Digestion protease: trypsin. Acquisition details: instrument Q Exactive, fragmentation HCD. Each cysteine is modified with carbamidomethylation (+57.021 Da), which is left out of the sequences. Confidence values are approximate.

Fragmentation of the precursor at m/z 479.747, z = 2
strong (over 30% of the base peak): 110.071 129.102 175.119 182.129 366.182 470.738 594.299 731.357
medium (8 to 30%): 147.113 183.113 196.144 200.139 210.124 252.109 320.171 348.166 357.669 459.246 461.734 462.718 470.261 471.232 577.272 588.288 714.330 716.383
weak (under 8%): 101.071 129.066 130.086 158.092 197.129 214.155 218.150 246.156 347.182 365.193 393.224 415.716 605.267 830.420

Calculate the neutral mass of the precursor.
By the relation M = (m/z − 1.00728) × 2, M is 957.479 Da.

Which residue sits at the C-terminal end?
Residue: arginine (R).

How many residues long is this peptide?
8 residues.

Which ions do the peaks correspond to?
175.12 = y1 +R, 246.16 = y2 +A, 393.22 = y3 +F, 594.30 = y5 +NS, 731.36 = y6 +H, 366.18 = y6^2, 830.42 = y7 +V, 415.72 = y7^2, 365.19 = b3 +QVH, 158.09 = y1-NH3, 577.27 = y5-NH3, 714.33 = y6-NH3, 357.67 = y6-NH3^2, 210.12 = b2-H2O, 347.18 = b3-H2O, 348.17 = b3-NH3, 101.07 = a1, 200.14 = a2, 470.74 = parent-H2O^2, 471.23 = parent-NH3^2, 252.11 = int. HN, 110.07 = imm H

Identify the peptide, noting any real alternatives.
QVHNSFAR
Certainty: secure
Also possible: none found

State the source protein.
Ubiquitin carboxyl-terminal hydrolase isozyme L5 (UCHL5, Q9Y5K5), residues 138 to 145.

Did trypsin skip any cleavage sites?
Zero.

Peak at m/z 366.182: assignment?
The peak at m/z 366.182 is y6^2: the last 6 residues (HNSFAR), charge 2+.

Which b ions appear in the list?
b3.